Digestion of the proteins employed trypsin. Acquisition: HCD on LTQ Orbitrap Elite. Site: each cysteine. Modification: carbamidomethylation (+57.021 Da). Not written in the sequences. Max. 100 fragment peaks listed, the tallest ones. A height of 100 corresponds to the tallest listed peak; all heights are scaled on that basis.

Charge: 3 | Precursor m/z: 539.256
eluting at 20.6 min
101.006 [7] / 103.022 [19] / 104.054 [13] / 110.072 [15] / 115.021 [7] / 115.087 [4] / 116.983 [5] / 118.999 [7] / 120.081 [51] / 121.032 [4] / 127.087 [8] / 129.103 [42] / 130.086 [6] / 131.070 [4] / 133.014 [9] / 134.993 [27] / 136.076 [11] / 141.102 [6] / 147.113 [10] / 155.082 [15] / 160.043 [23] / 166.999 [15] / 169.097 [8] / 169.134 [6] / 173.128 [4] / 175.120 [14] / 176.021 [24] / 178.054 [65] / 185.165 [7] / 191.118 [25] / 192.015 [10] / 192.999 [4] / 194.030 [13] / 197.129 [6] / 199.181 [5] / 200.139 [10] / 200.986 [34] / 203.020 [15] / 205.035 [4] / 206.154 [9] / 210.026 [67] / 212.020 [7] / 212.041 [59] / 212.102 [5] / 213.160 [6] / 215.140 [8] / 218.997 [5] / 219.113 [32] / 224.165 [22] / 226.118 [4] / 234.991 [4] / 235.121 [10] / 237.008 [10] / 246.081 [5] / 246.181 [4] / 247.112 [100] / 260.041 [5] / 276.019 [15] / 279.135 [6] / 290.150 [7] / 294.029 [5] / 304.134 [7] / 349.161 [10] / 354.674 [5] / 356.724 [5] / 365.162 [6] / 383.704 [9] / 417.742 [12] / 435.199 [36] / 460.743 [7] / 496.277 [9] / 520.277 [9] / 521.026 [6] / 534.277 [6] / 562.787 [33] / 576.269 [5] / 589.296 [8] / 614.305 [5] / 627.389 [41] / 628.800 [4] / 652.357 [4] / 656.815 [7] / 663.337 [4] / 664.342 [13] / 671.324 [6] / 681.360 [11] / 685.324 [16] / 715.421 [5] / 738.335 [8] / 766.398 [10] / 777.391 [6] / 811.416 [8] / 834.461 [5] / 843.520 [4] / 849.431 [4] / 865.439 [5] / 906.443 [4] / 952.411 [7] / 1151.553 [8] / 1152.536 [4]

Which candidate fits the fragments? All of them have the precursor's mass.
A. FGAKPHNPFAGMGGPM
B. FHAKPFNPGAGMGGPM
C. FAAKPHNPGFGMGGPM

C: FAAKPHNPGFGMGGPM. Matched fragment ions of the b and y series: 7 for A, 6 for B and 12 for C.

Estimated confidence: 0.99
Peak identities: Imm-M (104.054), Imm-H (110.072), Imm-F (120.081), a2 (191.118), int(GGP) (212.102), b2 (219.113), y2 (247.112), b3 (290.150), y3 (304.134), int(PHN) (349.161), b7 2+ (383.704), b9 2+ (460.743), b10 2+ (534.277), b11 2+ (562.787), b6 (652.357), b13 2+ (656.815), b14 2+ (685.324), b7 (766.398)